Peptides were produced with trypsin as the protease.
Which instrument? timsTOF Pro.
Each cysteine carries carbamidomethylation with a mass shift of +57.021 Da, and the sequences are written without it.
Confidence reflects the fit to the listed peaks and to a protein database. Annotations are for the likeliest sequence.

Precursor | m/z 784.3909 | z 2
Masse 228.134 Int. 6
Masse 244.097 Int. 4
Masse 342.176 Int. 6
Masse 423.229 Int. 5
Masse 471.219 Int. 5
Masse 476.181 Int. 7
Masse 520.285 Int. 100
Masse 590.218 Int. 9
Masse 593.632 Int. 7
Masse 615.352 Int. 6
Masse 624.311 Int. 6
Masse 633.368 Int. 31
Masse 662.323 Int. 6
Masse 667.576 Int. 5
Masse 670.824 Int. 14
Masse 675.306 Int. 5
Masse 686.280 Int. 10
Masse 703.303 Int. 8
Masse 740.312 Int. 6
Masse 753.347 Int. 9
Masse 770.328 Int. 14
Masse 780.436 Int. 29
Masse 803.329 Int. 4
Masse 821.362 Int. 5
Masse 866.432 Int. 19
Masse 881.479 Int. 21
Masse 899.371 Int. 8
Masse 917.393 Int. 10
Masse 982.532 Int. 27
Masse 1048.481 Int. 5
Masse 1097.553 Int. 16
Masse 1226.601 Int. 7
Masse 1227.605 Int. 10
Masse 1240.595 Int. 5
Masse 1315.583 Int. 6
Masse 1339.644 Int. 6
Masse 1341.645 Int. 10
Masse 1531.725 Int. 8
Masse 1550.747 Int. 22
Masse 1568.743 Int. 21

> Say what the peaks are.
423.229,y3 +FTR
520.285,y4 +P
633.368,y5 +L
780.436,y6 +F
881.479,y7 +T
982.532,y8 +T
1097.553,y9 +D
1226.601,y10 +E
670.824,y11²⁺ +N
228.134,b2 +NL
342.176,b3 +N
471.219,b4 +E
1048.481,b9
615.352,y5-H2O
770.328,b7-H2O
917.393,b8-H2O
1227.605,y10 iso1

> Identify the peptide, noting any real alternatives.
NLNEDTTFLPFTR
How sure: 99%
Probably mixed in: NDVM(ox)NLLESAGFSR (2+), giving b4 476.181, b5 590.218, b6 703.303, y7 753.347, y8 866.432, y11 1240.595